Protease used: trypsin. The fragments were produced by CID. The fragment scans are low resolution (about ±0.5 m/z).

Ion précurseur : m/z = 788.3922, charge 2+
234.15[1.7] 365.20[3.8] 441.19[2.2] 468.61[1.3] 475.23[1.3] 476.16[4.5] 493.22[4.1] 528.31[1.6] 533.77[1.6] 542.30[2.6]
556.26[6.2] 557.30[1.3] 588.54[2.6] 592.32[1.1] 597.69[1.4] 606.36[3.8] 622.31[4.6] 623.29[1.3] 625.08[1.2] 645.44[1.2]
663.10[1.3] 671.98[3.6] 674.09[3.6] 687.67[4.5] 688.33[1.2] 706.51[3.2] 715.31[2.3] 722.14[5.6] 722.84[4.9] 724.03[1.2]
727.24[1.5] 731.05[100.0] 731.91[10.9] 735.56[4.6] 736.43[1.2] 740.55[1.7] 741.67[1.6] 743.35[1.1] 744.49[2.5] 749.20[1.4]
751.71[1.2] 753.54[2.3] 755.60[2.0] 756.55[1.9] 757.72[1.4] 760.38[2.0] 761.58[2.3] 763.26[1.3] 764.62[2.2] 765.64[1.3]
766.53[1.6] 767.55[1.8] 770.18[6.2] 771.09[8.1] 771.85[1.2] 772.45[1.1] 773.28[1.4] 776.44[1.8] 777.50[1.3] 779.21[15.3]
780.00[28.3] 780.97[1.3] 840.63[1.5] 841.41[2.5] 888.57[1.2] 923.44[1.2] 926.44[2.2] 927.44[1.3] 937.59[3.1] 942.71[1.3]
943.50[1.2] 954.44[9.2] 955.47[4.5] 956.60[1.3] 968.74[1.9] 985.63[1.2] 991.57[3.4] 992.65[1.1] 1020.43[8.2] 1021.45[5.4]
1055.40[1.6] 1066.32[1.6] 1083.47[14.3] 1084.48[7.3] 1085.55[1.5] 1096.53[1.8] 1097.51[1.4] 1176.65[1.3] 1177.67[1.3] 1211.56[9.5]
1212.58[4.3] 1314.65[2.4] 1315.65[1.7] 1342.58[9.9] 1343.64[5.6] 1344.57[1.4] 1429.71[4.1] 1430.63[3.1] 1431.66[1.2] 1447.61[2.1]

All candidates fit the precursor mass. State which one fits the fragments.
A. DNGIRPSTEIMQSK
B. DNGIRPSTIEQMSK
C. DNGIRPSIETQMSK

B

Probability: 99%
Peaks accounted for:
mz,ion
365.20,y3+
493.22,y4+
622.31,y5+
1020.43,y9+
731.05,y13++
556.26,b5+
841.41,b8+
954.44,b9+
1083.47,b10+
1211.56,b11+
1342.58,b12+
1429.71,b13+
715.31,b13++
476.16,y4-NH3+
937.59,b9-NH3+
926.44,a9+
1314.65,a12+
779.21,precursor-H2O++
557.30,b5+ isotope
623.29,y5+ isotope
955.47,b9+ isotope
1021.45,y9+ isotope
1084.48,b10+ isotope
1212.58,b11+ isotope
1343.64,b12+ isotope
1430.63,b13+ isotope